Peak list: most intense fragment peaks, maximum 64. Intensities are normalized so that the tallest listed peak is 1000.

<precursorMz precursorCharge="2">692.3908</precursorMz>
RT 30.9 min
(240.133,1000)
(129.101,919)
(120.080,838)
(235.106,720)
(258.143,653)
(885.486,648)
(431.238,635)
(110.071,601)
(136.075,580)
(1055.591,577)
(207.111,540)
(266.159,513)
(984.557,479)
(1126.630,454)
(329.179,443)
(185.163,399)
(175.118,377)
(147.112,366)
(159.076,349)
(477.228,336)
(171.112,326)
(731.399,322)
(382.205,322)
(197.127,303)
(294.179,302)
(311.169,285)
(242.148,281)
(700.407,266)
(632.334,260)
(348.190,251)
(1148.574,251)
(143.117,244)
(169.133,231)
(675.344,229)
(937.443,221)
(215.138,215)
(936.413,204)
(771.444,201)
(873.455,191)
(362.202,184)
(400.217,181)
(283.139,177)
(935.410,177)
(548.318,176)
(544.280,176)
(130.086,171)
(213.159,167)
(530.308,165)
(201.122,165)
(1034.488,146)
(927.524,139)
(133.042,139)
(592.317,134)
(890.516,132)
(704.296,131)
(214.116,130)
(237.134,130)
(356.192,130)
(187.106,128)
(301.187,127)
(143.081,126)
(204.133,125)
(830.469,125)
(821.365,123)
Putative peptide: ASVAAVNAGLVHKF
Match confidence: 99%
PTMs: none | Chemical formula: C63H102N18O17 | Calculated mass: 1382.7670 Da | Precursor error: +0.0 ppm | Explained intensity: 55% | Bonds covered: 10 of 13 | Observed mass: 1382.767 Da
Fragment ions: 294.179 -> y2 | 431.238 -> y3 | 530.308 -> y4 | 700.407 -> y6 | 771.444 -> y7 | 885.486 -> y8 | 984.557 -> y9 | 1055.591 -> y10 | 1126.630 -> y11 | 159.076 -> b2 | 258.143 -> b3 | 329.179 -> b4 | 400.217 -> b5 | 240.133 -> b3-H2O | 311.169 -> b4-H2O | 382.205 -> b5-H2O | 301.187 -> a4 | 143.081 -> internal-AA | 143.117 -> internal-VA-CO | 171.112 -> internal-VA | 185.163 -> internal-LV-CO | 187.106 -> internal-SV | 213.159 -> internal-LV | 214.116 -> internal-VN | 237.134 -> internal-VH | 242.148 -> internal-VAA | 266.159 -> internal-HK | 356.192 -> internal-AAVN | 110.071 -> imm(H) | 120.080 -> imm(F)

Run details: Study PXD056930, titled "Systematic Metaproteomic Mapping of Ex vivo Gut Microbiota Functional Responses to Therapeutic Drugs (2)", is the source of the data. The study tests how 312 therapeutic compounds affect the metaproteomes of six ex vivo cultured human gut microbiota, looking at functional redundancy and antimicrobial resistance proteins. This deposit holds two label-free runs from the drug-screen plates. Recorded for this sample: organism: human gut metagenome; material: feces (ex vivo cultured gut microbiota). Digestion: trypsin. Mass spectrometer Orbitrap Exploris 480, fragmentation HCD.